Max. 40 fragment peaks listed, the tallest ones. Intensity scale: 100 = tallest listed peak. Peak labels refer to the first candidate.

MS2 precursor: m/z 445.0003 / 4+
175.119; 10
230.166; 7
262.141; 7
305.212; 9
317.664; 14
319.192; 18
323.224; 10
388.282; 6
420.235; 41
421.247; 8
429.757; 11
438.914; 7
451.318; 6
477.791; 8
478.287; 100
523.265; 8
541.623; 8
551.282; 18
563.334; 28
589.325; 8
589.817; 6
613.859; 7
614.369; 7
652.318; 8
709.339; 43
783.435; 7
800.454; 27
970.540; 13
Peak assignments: 305.212 is cleaved tag | 319.192 is y(5)³⁺ | 420.235 is b(1) | 421.247 is y(4)-NH3²⁺ | 429.757 is y(4)²⁺ | 451.318 is y(1) | 478.287 is y(5)²⁺ | 551.282 is b(2) | 563.334 is y(7)²⁺ | 613.859 is y(8)²⁺ | 652.318 is b(3) | 709.339 is b(4)
Shortlist: {"(tmtpro)-DMTGLPHNRK(tmtpro)": 0.99}
Modified residues: a TMTpro tag on the N-terminus and a TMTpro tag on K10; Formula: C64[13C]14H131N19[15N]4O21S; Precursor error: -13.5 ppm; Explained intensity: 66%; Bonds covered: 7 of 9; Precursor neutral mass: 1775.972 Da; Residues whose order the peaks leave open: H7-R9

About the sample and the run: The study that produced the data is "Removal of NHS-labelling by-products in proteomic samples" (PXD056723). The study's record names Homo sapiens and Bos taurus. Sample details: strain: Expi293; material: cell line tryptic peptides; treatment: Tris quench. Cleaved with trypsin. These are HCD spectra acquired on Orbitrap Ascend.